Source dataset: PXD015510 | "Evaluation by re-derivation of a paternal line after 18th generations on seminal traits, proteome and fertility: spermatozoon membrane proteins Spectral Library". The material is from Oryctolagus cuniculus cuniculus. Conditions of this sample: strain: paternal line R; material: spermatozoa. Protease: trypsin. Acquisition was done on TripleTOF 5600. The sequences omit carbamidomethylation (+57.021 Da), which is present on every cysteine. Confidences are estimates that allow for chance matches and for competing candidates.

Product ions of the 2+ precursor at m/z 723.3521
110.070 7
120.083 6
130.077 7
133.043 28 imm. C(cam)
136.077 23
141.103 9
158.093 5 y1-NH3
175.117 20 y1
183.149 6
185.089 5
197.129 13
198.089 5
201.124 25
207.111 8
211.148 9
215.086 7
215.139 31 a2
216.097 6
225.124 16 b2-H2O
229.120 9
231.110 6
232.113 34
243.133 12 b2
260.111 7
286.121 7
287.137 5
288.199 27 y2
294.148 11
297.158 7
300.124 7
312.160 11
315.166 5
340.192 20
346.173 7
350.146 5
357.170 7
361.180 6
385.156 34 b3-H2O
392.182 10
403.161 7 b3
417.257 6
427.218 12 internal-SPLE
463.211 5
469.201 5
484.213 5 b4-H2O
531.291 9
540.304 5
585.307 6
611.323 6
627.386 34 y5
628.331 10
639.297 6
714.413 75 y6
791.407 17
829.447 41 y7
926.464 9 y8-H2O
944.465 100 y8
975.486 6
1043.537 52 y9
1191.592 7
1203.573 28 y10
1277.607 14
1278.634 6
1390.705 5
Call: ELCVDDSPLELR
Match confidence: secure, 99%
Other contenders: -
Modified residues: only the fixed ones | Chemical formula: C60H100N16O23S | Precursor error: +2.0 ppm | Bond coverage: 8 of 11 | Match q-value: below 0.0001 | Species: Oryctolagus cuniculus | Observed mass: 1444.690 Da